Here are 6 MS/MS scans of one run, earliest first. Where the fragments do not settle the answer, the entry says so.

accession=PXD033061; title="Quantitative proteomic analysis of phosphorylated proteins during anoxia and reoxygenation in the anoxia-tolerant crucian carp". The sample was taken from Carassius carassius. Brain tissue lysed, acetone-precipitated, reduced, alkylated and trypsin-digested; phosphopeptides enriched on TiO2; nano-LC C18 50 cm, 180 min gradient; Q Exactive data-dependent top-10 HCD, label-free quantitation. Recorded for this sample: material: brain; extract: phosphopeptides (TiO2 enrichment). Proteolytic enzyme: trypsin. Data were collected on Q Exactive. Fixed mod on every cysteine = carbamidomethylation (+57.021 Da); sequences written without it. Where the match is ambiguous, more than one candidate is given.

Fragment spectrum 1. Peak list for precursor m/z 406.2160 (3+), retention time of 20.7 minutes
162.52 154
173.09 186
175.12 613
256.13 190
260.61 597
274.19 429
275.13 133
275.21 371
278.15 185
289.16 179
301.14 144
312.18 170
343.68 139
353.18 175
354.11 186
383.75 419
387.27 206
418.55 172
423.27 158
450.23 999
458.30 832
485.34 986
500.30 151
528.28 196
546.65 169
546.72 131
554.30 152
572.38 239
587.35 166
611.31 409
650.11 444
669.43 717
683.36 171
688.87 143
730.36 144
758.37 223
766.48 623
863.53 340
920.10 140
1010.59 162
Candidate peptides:
1. TAT[Phospho]PPPSPIKK: 0.75
2. T[Phospho]ATPPPSPIKK: 0.25
Same sequence; the site is what is uncertain.
Interpreted peaks (top candidate):
173.09  b2+
256.13  b3-H3PO4+
275.21  y2+
354.11  b3+
383.75  y7++
423.27  y8-H2O++
450.23  b5-H3PO4+
485.34  y4+
572.38  y5+
669.43  y6+
766.48  y7+
863.53  y8+

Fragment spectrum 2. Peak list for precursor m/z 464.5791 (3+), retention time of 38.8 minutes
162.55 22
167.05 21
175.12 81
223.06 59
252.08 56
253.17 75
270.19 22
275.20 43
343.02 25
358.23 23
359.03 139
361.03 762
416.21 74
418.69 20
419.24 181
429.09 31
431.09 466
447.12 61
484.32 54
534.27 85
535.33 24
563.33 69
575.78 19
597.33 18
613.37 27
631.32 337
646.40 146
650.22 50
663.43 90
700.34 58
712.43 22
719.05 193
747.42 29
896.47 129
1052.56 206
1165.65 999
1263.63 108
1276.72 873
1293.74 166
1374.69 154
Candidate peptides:
1. KLRPVS[Phospho]PDMIR: 0.99
Matched intensity: 38%
Residues whose order the peaks leave open: R3-S6, M9-I10
Interpreted peaks:
175.12  y1+
270.19  y2-H2O+
419.24  y3+
534.27  y4+
575.78  y9++
631.32  y5+
663.43  b6-H3PO4+
700.34  y6-H3PO4+
896.47  y8-H3PO4+
1052.56  y9-H3PO4+
1165.65  y10-H3PO4+
1263.63  y10+

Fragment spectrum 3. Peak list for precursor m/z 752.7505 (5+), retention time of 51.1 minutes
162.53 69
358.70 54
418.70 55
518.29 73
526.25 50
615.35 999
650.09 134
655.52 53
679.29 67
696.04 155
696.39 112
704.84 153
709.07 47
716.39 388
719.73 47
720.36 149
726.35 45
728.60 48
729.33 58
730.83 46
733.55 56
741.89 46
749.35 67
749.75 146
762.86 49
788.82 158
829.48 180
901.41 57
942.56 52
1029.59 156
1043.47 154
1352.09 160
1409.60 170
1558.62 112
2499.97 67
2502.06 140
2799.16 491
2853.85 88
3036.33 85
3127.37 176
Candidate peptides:
1. RGS[Phospho]GVTVSSDDHQTS[Phospho]PGPHHPPHSLSLLTPGSQVK: 0.15
2. RGSGVTVS[Phospho]SDDHQTS[Phospho]PGPHHPPHSLSLLTPGSQVK: 0.15
3. RGSGVT[Phospho]VSSDDHQTS[Phospho]PGPHHPPHSLSLLTPGSQVK: 0.10
4. RGSGVTVSS[Phospho]DDHQTS[Phospho]PGPHHPPHSLSLLTPGSQVK: 0.10
Same sequence; the site is what is uncertain.
Interpreted peaks (top candidate):
358.70  y7++
518.29  y5+
526.25  int(PGPHH)
615.35  y6+
696.04  y20+++
716.39  y7+
749.35  precursor-NH3^5
788.82  b15-H3PO4++
829.48  y8+
942.56  y9+
1029.59  y10+
1043.47  b11-H3PO4+
1409.60  b26++
3127.37  b29-H2O+

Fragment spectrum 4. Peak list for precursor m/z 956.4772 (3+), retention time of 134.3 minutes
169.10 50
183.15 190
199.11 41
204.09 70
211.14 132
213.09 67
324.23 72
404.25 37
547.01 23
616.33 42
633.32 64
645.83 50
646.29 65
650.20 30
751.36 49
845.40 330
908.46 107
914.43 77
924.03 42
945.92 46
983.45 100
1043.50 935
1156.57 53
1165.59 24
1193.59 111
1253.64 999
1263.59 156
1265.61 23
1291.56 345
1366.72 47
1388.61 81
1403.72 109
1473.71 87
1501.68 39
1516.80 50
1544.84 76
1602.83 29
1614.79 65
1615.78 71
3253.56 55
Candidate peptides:
1. LAQDNRTDS[Phospho]PLPILPLPTPDVETER: 0.90
Matched intensity: 84%
Residues whose order the peaks leave open: L1-D8, S9-L11, P17-T18, P19-D20, V21-R25
Interpreted peaks:
183.15  int(PL-CO)
199.11  int(PT)
211.14  int(PL)
213.09  int(PD)
324.23  int(LPI)
633.32  y5+
645.83  b12-H3PO4++
646.29  b11++
751.36  b13++
845.40  y7+
914.43  b8+
983.45  b9-H3PO4+
1043.50  y9+
1156.57  y10+
1193.59  b11-H3PO4+
1253.64  y11+
1291.56  b11+
1366.72  y12+
1388.61  b12+
1403.72  b13-H3PO4+
1473.71  a13+
1501.68  b13+
1516.80  b14-H3PO4+
1614.79  b14+
1615.78  b14+ 13C

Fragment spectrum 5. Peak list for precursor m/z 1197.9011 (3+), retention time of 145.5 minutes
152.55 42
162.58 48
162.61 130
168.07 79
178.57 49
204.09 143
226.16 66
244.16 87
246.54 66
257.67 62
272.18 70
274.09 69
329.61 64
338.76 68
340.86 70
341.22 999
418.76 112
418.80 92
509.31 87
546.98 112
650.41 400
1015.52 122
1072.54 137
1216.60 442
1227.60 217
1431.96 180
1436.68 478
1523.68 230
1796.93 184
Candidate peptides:
1. AYLGPGSTS[Phospho]PVELITNSTSISGYGSGYQTNPAPPK: 0.25
2. AY[Phospho]LGPGSTSPVELITNSTSISGYGSGYQTNPAPPK: 0.10
3. AYLGPGSTSPVELITNSTS[Phospho]ISGYGSGYQTNPAPPK: 0.05
4. AYLGPGS[Phospho]TSPVELITNSTSISGYGSGYQTNPAPPK: 0.05
Same sequence; the site is what is uncertain.
Interpreted peaks (top candidate):
226.16  y2-H2O+
244.16  y2+
341.22  y3+
509.31  y5+
1015.52  y9+
1072.54  y10+
1216.60  y12+
1436.68  y14+

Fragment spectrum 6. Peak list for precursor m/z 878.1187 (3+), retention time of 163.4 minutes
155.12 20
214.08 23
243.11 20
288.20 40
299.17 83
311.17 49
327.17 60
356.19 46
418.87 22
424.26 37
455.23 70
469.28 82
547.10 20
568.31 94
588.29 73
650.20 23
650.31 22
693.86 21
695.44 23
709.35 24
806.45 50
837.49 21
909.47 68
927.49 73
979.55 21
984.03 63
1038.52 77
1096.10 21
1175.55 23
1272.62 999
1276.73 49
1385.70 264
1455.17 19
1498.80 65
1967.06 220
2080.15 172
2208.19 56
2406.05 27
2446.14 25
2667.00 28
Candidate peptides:
1. SGS[Phospho]LQILNQLLLPHETVYEEIR: 0.65
2. S[Phospho]GSLQILNQLLLPHETVYEEIR: 0.30
Same sequence; the site is what is uncertain.
Interpreted peaks (top candidate):
214.08  b3-H3PO4+
243.11  int(NQ)
288.20  y2+
327.17  b4-H3PO4+
356.19  int(LNQ)
455.23  b5-H3PO4+
469.28  int(QILN)
568.31  b6-H3PO4+
588.29  y9++
709.35  y5+
806.45  y13++
909.47  y7+
927.49  y15++
984.03  y16++
1038.52  y8+
1096.10  y18-NH3++
1175.55  y9+
1272.62  y10+
1385.70  y11+
1498.80  y12+
1967.06  y16+
2080.15  y17+
2208.19  y18+